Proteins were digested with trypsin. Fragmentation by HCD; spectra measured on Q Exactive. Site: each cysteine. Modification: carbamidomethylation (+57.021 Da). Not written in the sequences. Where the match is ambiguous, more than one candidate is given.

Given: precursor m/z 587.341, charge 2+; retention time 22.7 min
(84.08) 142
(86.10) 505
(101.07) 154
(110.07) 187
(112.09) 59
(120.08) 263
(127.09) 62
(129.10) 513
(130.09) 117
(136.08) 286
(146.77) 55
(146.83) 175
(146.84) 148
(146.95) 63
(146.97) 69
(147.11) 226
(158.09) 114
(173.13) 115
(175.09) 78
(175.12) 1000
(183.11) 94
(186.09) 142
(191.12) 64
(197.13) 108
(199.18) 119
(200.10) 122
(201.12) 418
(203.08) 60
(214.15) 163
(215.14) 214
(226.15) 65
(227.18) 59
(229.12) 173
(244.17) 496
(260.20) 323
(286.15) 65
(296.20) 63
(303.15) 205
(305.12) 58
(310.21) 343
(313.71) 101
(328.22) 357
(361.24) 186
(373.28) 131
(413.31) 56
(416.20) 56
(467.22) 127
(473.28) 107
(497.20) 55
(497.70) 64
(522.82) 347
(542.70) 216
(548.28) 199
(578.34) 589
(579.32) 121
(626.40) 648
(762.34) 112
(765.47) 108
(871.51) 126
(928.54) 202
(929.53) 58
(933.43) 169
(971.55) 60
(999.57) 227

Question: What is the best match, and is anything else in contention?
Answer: EVYRPILQR (0.98)

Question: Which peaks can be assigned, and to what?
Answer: 175.12 -> y1 +R, 626.40 -> y5, 313.71 -> y5++, 473.28 -> y7++ +YR, 522.82 -> y8++ +V, 229.12 -> b2 +EV, 548.28 -> b4 +YR, 871.51 -> b7 +PIL, 999.57 -> b8 +Q, 158.09 -> y1-NH3, 286.15 -> y2-NH3, 765.47 -> y6-NH3, 928.54 -> y7-NH3, 201.12 -> a2, 578.34 -> precursor-H2O++, 199.18 -> IL-CO internal, 227.18 -> IL internal, 86.10 -> imm(L/I), 101.07 -> imm(Q), 112.09 -> imm(R-NH3), 136.08 -> imm(Y)

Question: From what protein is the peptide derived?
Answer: Saccharopine dehydrogenase (NAD(+), L-glutamate-forming) (PSYICH_LOCUS3870, A0A9P0CQT4), residues 908 to 916.

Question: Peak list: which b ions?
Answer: b2, b4, b7 and b8.